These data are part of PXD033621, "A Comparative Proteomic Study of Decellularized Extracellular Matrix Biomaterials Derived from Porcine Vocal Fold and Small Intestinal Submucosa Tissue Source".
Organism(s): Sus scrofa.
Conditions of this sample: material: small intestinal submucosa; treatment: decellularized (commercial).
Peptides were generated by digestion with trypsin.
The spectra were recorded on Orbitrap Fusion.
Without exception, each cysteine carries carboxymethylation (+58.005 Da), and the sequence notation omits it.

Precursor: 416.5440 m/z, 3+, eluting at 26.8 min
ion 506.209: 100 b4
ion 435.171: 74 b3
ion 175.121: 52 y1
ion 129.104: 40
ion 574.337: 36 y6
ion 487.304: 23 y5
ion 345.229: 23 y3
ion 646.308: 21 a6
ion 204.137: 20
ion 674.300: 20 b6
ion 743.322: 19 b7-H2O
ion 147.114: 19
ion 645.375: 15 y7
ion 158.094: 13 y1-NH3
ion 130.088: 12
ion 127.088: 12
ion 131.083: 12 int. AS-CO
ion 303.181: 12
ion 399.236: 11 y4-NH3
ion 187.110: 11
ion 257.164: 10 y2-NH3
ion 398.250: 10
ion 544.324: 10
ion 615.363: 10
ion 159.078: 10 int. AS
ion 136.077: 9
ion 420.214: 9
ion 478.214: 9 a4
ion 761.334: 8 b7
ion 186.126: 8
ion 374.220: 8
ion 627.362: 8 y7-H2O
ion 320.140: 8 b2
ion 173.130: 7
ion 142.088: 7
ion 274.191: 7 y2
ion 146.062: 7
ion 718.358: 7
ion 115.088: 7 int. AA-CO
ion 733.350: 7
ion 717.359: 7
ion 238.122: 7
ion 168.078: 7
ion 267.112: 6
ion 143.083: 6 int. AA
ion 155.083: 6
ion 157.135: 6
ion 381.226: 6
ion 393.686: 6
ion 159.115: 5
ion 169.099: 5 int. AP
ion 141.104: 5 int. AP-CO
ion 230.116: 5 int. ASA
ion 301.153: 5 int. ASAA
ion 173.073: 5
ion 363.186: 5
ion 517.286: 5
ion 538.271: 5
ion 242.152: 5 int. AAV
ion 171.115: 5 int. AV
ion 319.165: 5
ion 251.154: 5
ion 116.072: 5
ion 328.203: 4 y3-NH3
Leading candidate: RM[+31.9898]DAPASAAAVR - very likely, 85%
Elemental formula: C49H86N18O18S | Calculated monoisotopic mass: 1246.6088 Da | Error: +1.1 ppm | Taxon: Sus scrofa | Neutral mass: 1246.610 Da